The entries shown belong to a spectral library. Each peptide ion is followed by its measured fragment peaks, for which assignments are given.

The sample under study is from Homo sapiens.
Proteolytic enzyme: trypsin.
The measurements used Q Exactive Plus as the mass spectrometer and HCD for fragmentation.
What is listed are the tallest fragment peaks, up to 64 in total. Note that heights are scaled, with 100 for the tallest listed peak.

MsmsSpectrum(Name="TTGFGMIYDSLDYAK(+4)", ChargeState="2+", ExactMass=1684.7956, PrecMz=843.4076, m_z=[151.139,157.098,159.077,175.108,177.102,185.092,189.070,198.088,203.103,205.098,217.137,222.175,242.114,243.114,260.124,262.119,279.098,298.140,302.154,317.161,336.139,345.156,361.188,363.169,379.199,385.238,392.178,393.157,418.208,431.176,445.209,446.206,461.209,476.198,479.215,500.265,506.246,519.257,559.228,576.233,577.242,594.240,613.352,665.279,690.333,700.383,707.326,708.331,814.397,815.410,975.454,976.445,977.466,978.473,1088.543,1090.554,1091.557,1222.595,1278.609,1279.618,1426.697,1427.680,1482.701,1483.700], h=[12,15,7,50,21,30,6,8,40,10,5,15,62,7,25,28,5,5,7,15,7,6,7,6,20,27,5,8,6,8,4,13,5,4,5,22,5,12,9,5,13,11,9,5,5,33,5,5,5,36,6,9,11,100,5,8,63,22,14,62,12,6,7,25], ion=["y1","","int(TG)","a2","int(GF-CO)","b2-H2O","int(GM)","","b2","int(GF)","","y2","b3-H2O","","b3","int(GFG)","int(YD)","","int(GMI)","","int(FGM)","","","int(TGFG)","","y3","","int(GFGM)","","int(DSLD)","","b5-H2O","","","int(IYDS)","y4","","","","","b6-H2O","","y5","","b7-H2O","y6","","","","y7","","","","y8","","","y9","y10","","y11","y12","","","y13"])
Confidence in the match: secure

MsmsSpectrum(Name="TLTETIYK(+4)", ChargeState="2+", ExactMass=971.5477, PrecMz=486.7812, m_z=[120.081,129.103,131.082,133.127,134.111,136.076,142.123,143.118,151.138,155.118,159.077,169.134,173.129,185.127,187.144,201.124,203.102,214.119,215.139,216.100,231.098,242.114,260.123,284.196,290.147,296.192,298.177,313.189,314.135,314.202,326.171,332.146,370.711,398.234,399.225,413.235,417.235,426.746,427.220,427.286,445.229,447.249,477.273,477.776,518.256,526.322,528.339,590.282,595.344,613.354,623.343,639.365,641.353,657.374,712.422,714.400,740.416,757.421,758.424,768.408,813.472,853.498,870.498,871.503], h=[1,1,3,4,3,4,2,4,7,1,6,2,5,3,100,2,1,2,15,1,5,4,3,5,2,2,1,3,8,18,1,11,1,2,2,2,2,2,7,3,4,1,1,2,1,3,6,1,1,21,1,1,1,5,7,1,2,3,42,2,3,2,2,3], ion=["","","","y1-H2O","y1-NH3","Imm-Y","","","y1","","","","","","a2","","int(TE-CO)","","b2","","int(TE)","","","","","y2-H2O","b3-H2O","","int(TET-H2O)","y2","","int(TET)","y6-H2O 2+","","","","a4","","b4-H2O","y3","b4","","","precursor-H2O 2+","","","","","","","","y5-H2O","b6-H2O","y5","","","y6-H2O","","y6","","","y7-H2O","","y7"])
Confidence in the match: secure

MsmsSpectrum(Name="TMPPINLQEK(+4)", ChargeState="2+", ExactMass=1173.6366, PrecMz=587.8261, m_z=[129.055,129.066,129.103,133.128,134.112,136.076,151.138,157.097,165.076,171.077,173.129,183.150,189.087,199.108,199.182,201.124,205.101,217.083,221.128,222.175,227.103,227.176,233.096,284.126,335.260,401.288,405.214,412.184,422.241,423.255,448.346,470.773,471.278,471.782,486.806,487.307,488.304,507.331,525.267,535.331,635.366,638.349,658.399,663.386,746.510,747.513,748.459,749.479,751.437,752.433,792.425,810.434,828.504,844.491,845.504,846.526,875.551,876.558,925.511,940.521,941.522,942.555,972.606,973.605], h=[4,3,4,11,6,6,14,47,11,3,60,4,4,17,3,13,43,8,6,8,14,3,12,3,4,5,3,10,5,22,4,3,11,100,10,43,7,3,9,5,9,7,4,6,10,17,6,3,3,5,7,4,4,4,35,10,6,13,4,3,9,38,4,21], ion=["","","","y1-H2O","y1-NH3","","y1","","","","","","","","","","a2","","","","","","b2","","","","","","int(PPIN)","y7 2+","","","","y8 2+","","","","","","","y5","","","int(PPINLQ)","","","","","","","","","","","y7","","","","","","","y8","",""])
Confidence in the match: secure

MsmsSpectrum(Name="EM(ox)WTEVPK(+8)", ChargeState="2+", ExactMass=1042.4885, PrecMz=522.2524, m_z=[120.081,128.058,129.102,130.066,130.086,136.076,137.105,137.116,145.098,147.113,149.045,151.138,155.128,157.098,159.077,159.092,159.111,167.082,173.093,173.129,181.140,185.093,185.127,187.072,187.145,195.077,196.061,201.124,203.119,213.088,214.053,215.138,231.099,234.171,247.144,249.092,252.180,259.075,275.139,277.086,299.064,300.064,301.062,302.062,309.199,313.186,351.249,353.159,399.166,414.717,417.179,418.038,425.730,445.153,480.290,516.246,525.267,528.193,581.340,593.235,675.249,680.360,767.419,795.383], h=[14,11,18,12,8,24,6,20,27,10,10,5,20,9,6,47,7,33,11,17,8,13,9,5,18,32,17,7,6,17,7,6,5,18,9,6,100,26,7,8,9,10,11,9,11,23,10,6,12,6,18,5,7,5,8,7,19,10,25,6,5,17,29,8], ion=["","","","","","","","y1-H2O","","","","","y1","","","Imm-W","","","","","","","","","","","","","","b2-CH4SO","","","","y2-H2O","","a2","y2","b2-H2O","","b2","","","","","","","y3","","b3-CH4SO","","int(WTE)","","","b3-H2O","y4","int(WTEV)","","","y5","","b5-H2O","","y6",""])
Confidence in the match: secure

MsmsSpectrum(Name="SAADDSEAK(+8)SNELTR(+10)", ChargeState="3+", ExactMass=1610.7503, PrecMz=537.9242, m_z=[159.077,167.056,173.092,182.081,185.127,186.087,187.072,199.072,216.099,217.083,221.085,223.108,230.114,231.063,281.051,282.179,283.051,299.062,300.061,301.060,302.098,329.117,341.163,346.975,360.030,361.028,389.130,399.259,403.712,415.037,416.038,417.035,433.248,452.699,468.767,500.165,504.109,505.107,513.204,518.174,524.281,533.292,576.802,625.309,634.317,642.349,674.330,681.319,683.319,691.831,718.346,726.850,727.347,729.376,738.342,741.344,762.868,806.416,837.411,865.487,904.404,936.525,937.540,1065.572], h=[100,14,14,7,17,5,23,7,8,7,5,6,9,8,22,6,15,61,48,40,9,7,7,6,7,8,8,7,9,9,27,29,15,40,19,5,5,12,16,6,6,6,29,7,35,11,11,7,7,44,12,12,76,65,6,7,7,6,8,39,5,35,8,11], ion=["b2","","","","y1","","int(AD)","int(SE-H2O)","","int(SE)","","","b3","int(DD)","","","","","","","int(ADD)","","","","","","int(ADDS)","y3","","","","","y7 2+","","y8 2+","","","","","","y9-H2O 2+","y9 2+","y10 2+","","y11 2+","y5","","","y12-NH3 2+","y12 2+","y13-H2O 2+","","y13 2+","y6","","","y14 2+","","","y7","","y8","","y9"])
Confidence in the match: secure

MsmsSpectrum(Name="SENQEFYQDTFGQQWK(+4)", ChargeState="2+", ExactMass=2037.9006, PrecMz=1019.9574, m_z=[151.138,159.092,189.087,217.082,221.129,226.082,242.150,243.109,244.089,258.108,313.116,314.148,331.126,337.216,341.220,343.160,348.152,355.123,372.151,393.242,410.240,436.308,442.159,442.233,447.265,448.251,459.182,465.277,536.167,554.182,566.295,570.218,571.202,584.307,588.227,608.356,650.357,651.370,655.379,665.363,679.396,683.373,718.274,735.288,778.462,782.441,797.422,849.502,898.481,1001.578,1010.482,1012.507,1013.497,1071.549,1123.536,1124.536,1141.561,1301.626,1304.624,1434.683,1450.683,1451.691,1563.714,1580.728], h=[15,11,26,40,21,28,20,63,17,18,12,11,28,30,18,12,27,25,42,12,14,28,11,13,16,15,29,25,12,15,19,12,29,32,41,32,61,17,12,13,38,59,12,17,14,24,37,16,48,16,11,11,68,15,17,38,55,24,100,14,14,91,11,39], ion=["y1","Imm-W","a2","b2","","","","int(NQ)","","int(QE)","b3-H2O","int(GQQ)","b3","y2","","","","","int(ENQ)","","","","b4-NH3","","y3-H2O","y3-NH3","b4","y3","","","","b5-H2O","b5-NH3","","b5","","y5","","","","","","b6-NH3","b6","","","y6","","y7","","","","y8","","y9-H2O","y9-NH3","y9","","y10","y11-NH3","","y11","y12-NH3","y12"])
Confidence in the match: secure